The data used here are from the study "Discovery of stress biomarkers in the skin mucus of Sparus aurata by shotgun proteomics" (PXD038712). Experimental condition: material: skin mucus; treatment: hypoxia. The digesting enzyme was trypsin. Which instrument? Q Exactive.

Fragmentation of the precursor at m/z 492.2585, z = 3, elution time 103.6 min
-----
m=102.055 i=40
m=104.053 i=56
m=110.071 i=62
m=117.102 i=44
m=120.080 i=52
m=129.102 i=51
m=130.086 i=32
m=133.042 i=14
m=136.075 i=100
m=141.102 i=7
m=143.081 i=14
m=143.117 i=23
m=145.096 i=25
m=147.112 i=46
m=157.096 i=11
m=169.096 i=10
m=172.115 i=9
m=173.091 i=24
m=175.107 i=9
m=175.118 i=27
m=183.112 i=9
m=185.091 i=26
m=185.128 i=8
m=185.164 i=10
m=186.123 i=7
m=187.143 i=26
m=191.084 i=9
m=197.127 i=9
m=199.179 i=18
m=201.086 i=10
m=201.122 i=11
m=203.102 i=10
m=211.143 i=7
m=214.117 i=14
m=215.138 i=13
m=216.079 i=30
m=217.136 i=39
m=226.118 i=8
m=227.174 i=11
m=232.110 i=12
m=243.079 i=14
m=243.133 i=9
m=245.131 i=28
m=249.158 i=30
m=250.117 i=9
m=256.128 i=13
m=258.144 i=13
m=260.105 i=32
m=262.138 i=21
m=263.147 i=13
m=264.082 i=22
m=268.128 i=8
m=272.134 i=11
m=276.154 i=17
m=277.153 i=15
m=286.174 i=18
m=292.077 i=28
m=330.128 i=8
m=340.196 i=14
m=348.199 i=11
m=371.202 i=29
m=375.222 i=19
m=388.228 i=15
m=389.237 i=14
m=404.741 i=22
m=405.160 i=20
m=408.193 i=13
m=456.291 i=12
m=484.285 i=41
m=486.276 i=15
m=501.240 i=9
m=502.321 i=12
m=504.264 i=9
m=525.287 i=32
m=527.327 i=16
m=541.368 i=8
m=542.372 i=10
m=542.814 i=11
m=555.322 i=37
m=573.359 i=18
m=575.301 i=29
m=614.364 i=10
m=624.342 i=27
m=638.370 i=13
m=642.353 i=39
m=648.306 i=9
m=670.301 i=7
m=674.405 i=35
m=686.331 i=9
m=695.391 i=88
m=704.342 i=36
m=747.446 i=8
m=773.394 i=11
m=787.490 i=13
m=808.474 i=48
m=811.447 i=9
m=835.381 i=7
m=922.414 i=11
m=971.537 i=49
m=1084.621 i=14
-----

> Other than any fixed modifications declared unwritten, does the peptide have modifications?
Yes, carbamidomethylation on C2.

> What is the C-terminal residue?
Arginine, i.e. R.

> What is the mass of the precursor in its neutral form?
The calculation (m/z − 1.00728) × 3 returns 1473.754 Da.

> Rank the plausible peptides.
VC[+57.0215]MLYLGLHNVR [99%]

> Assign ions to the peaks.
ion	m/z
immonium M	104.053
immonium H	110.071
immonium C(cam)	133.042
immonium Y	136.075
y1	175.118
a2	232.110
b2	260.105
y4(2+)	263.147
y6(2+)	348.199
y3-17	371.202
y3	388.228
y7(2+)	404.741
internal C[+57.0215]ML	405.160
internal MLY	408.193
y8(2+)	486.276
y4	525.287
y9(2+)	542.814
y5	638.370
y6	695.391
y7	808.474
y8	971.537
y9	1084.621
Likely also present: RDVLASMEAELDK [z=3] - y1 147.112, y2 262.138, b2 272.134, y3 375.222, b4 484.285, y4 504.264, b5 555.322, y5 575.301, b6 642.353, y6 704.342, b7 773.394, y7 835.381, y8 922.414